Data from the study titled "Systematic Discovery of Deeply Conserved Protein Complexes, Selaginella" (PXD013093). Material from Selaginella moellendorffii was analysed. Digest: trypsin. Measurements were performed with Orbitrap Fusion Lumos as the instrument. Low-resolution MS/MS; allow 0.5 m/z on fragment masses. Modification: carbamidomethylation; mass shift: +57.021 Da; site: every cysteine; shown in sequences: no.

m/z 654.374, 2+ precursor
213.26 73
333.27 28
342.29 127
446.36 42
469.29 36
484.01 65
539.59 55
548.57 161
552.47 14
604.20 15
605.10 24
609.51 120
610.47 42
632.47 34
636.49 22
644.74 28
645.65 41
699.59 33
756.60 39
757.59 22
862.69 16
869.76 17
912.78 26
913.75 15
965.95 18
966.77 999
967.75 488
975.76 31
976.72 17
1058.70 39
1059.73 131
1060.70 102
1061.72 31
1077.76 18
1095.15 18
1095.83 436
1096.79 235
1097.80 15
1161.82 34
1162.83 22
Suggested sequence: VLEPLFYLWK 99%
PTMs: none
Theoretical neutral mass: 1306.7325 Da
Bond coverage: 8 of 9
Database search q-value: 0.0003
Measured neutral mass: 1306.733 Da
Residues whose order the peaks leave open: P4-L5
Peak labels:
b2: 213.26
y2: 333.27
b3: 342.29
y3: 446.36
y7^2: 484.01
y8-18^2: 539.59
y8^2: 548.57
b5: 552.47
y9^2: 605.10
y4: 609.51
y4 iso1: 610.47
p-18^2: 645.65
b6: 699.59
y5: 756.60
y5 iso1: 757.59
b7: 862.69
y7: 966.77
y7 iso1: 967.75
b8: 975.76
b8 iso1: 976.72
y8-18: 1077.76
y8: 1095.83
y8 iso1: 1096.79
b9: 1161.82
b9 iso1: 1162.83